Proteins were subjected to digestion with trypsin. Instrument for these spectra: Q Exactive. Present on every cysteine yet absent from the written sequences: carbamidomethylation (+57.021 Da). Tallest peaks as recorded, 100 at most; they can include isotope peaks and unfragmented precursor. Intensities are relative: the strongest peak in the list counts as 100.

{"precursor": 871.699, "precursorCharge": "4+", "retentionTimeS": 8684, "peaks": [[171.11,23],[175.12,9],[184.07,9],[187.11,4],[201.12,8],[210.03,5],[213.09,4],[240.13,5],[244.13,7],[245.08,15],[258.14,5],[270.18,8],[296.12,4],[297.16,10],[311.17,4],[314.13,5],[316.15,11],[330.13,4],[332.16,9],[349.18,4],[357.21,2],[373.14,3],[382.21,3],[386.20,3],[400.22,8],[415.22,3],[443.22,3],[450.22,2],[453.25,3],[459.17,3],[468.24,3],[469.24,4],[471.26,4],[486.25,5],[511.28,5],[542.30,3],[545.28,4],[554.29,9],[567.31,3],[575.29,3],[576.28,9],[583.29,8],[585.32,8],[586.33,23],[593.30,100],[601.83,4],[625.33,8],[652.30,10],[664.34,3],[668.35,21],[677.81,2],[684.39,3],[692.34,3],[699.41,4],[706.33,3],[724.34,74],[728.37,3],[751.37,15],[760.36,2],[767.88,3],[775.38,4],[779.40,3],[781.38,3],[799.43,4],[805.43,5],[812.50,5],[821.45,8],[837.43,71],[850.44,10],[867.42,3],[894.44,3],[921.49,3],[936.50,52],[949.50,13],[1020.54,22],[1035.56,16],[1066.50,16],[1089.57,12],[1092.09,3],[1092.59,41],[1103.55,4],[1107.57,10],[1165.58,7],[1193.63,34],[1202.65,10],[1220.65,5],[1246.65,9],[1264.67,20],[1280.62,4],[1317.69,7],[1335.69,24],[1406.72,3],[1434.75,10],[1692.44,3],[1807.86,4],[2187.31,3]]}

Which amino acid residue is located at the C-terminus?
Arginine [R].

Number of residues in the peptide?
35 residues long.

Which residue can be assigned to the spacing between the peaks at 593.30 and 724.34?
It works out to 131.04, which fits methionine (M) (residue mass 131.04).

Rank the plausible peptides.
#1 VAVSEVVHQASLDVDEAGVTAAAATGVVLMPFSSR [99%]

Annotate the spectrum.
mz,ion
593.30,y5
724.34,y6
837.43,y7
936.50,y8
1092.59,y10
1193.63,y11
1335.69,b13
171.11,b2
1020.54,b10
668.35,b13²⁺
1264.67,y12
1035.56,y9
245.08,int. DE
949.50,b9
1089.57,b11-H2O
316.15,int. VSE
1202.65,b12-H2O
1434.75,b14
1107.57,b11
297.16,y5²⁺
332.16,y3-NH3
1246.65,y12-H2O
175.12,y1
576.28,y5-NH3
554.29,b11²⁺
400.22,int. QASL
270.18,b3
585.32,b6
821.45,b8
201.12,int. SL
1317.69,b13-H2O
244.13,int. TAA
486.25,b5
258.14,int. AVS
1220.65,b12
240.13,int. AVS-H2O
330.13,int. DVD
545.28,b11-H2O²⁺
187.11,int. VS
601.83,b12-H2O²⁺
349.18,y3
775.38,b15²⁺
1406.72,y14
567.31,b6-H2O
443.22,int. LDVD
684.39,b7
706.33,y6-H2O
575.29,y5-H2O
373.14,int. DEAG
468.24,b5-H2O
459.17,int. DVDE
415.22,int. VSEV
357.21,b4

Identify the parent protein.
Thyroxine-binding globulin (LOC106585699, A0A1S3PJY5), residues 430 to 464.

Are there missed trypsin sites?
Zero.